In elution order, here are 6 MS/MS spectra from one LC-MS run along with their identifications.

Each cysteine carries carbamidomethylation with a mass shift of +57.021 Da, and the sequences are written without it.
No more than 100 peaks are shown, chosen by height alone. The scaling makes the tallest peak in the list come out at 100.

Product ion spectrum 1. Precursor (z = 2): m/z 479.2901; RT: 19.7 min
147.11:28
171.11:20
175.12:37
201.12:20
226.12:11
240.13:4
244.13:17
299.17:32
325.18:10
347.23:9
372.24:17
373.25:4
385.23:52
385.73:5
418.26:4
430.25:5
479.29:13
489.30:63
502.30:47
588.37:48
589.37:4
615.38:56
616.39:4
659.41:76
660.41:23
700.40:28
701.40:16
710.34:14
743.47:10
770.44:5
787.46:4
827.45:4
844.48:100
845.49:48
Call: IGQAVAATVK - high
Mass error: +0.2 ppm
Peak annotations:
y1 147.11
b2 171.11
internal TV 201.12
internal AAT-H2O 226.12
internal AAT 244.13
b3 299.17
y3 347.23
y8-H2O^2+ 385.23
y8-H2O^2+ iso1 385.73
y4 418.26
precursor^2+ 479.29
y5 489.30
y6 588.37
y6 iso1 589.37
y7 659.41
y7 iso1 660.41
y8-NH3 770.44
y8 787.46
y9-NH3 827.45
y9 844.48
y9 iso1 845.49

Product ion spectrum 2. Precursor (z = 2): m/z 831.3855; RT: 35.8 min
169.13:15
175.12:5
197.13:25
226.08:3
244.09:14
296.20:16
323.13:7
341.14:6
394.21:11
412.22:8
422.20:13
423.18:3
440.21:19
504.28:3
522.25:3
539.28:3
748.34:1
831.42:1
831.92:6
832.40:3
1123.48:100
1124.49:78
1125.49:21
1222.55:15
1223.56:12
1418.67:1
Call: ENPVVPYDEDEVTR - high
Mass error: -1.0 ppm
Peak annotations:
internal PV-CO 169.13
y1 175.12
internal PV 197.13
b2-H2O 226.08
b2 244.09
internal PVV 296.20
b3-H2O 323.13
b3 341.14
a4 412.22
b4-H2O 422.20
b4-NH3 423.18
b4 440.21
y4 504.28
b5-NH3 522.25
b5 539.28
y6 748.34
y9 1123.48
y9 iso1 1124.49
y9 iso2 1125.49
y10 1222.55
y10 iso1 1223.56
y12 1418.67

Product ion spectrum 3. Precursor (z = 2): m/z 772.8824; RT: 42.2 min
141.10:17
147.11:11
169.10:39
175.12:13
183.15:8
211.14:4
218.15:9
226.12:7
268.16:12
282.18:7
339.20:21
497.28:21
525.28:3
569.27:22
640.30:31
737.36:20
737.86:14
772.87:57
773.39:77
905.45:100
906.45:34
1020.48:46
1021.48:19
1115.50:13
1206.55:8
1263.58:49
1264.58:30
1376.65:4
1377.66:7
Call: APLGWDPTDTTATAK - high
Mass error: -1.0 ppm
Peak annotations:
a2 141.10
y1 147.11
b2 169.10
internal PL-CO 183.15
internal PL 211.14
y2 218.15
internal PLG 268.16
b3 282.18
b4 339.20
a5 497.28
b5 525.28
internal PLGWD 569.27
b6 640.30
b7 737.36
precursor^2+ 772.87
y9 905.45
y9 iso1 906.45
y10 1020.48
y10 iso1 1021.48
y11 1206.55
y12 1263.58
y12 iso1 1264.58
y13 1376.65

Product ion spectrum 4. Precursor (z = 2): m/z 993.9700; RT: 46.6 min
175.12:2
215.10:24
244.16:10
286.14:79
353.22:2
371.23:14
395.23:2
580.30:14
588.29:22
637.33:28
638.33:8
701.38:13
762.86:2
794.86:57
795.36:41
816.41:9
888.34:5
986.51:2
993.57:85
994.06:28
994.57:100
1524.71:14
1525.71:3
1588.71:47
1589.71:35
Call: VDAIPDDQM[+15.9949]GLDIGPESAK - fairly high
Mass error: +0.1 ppm
Peak annotations:
b2 215.10
b3 286.14
y6 588.29
y7 701.38
y15-CH4SO^2+ 762.86
y15^2+ 794.86
y15^2+ iso1 795.36
y8 816.41
y10 986.51
y15-CH4SO 1524.71
y15-CH4SO iso1 1525.71
y15 1588.71
y15 iso1 1589.71

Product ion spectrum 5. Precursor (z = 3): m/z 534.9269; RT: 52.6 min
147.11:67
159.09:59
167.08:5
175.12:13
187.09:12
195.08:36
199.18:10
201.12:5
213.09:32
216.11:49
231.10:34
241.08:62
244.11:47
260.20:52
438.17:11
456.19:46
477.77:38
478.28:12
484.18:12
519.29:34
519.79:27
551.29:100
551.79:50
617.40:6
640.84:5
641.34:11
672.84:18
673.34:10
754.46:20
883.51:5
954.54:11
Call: EEGWM[+15.9949]AEHMLILK - high
Mass error: +0.4 ppm
Peak annotations:
y1 147.11
immonium W 159.09
internal GW-CO 216.11
a2 231.10
b2-H2O 241.08
internal GW 244.11
y2 260.20
y8^2+ 477.77
y8^2+ iso1 478.28
b4-H2O 484.18
y9-CH4SO^2+ 519.29
y9-CH4SO^2+ iso1 519.79
y9^2+ 551.29
y9^2+ iso1 551.79
y5 617.40
y11-CH4SO^2+ 640.84
y11^2+ 672.84
y11^2+ iso1 673.34
y6 754.46
y7 883.51
y8 954.54

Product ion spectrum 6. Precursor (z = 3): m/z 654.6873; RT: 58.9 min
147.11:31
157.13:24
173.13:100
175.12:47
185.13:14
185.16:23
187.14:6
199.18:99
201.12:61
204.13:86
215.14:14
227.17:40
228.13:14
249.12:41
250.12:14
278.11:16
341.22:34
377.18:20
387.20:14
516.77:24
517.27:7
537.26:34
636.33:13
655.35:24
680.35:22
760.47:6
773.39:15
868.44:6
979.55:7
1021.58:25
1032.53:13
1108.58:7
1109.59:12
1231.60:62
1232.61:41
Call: ILNYVKPDFVHVFADGK - high
Mass error: -0.5 ppm
Peak annotations:
y1 147.11
a2 199.18
y2 204.13
b2 227.17
internal LN 228.13
internal NY-CO 250.12
internal NY 278.11
b3 341.22
internal NYV 377.18
y7^2+ 387.20
y5 537.26
y6 636.33
y12^2+ 680.35
y7 773.39
y15^2+ 868.44
y11 1231.60
y11 iso1 1232.61

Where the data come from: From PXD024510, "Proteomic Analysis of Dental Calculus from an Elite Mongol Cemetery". Dental calculus demineralised and proteins extracted by SP3 modified for calculus, trypsin digestion; nanoLC on C18 HSS T3 column, Q Exactive or Q Exactive HF, data-dependent top-12 HCD. Conditions of this sample: organism: Homo sapiens; material: dental calculus (archaeological); extract: SP3 protein extraction, trypsin digest. The protease here was trypsin.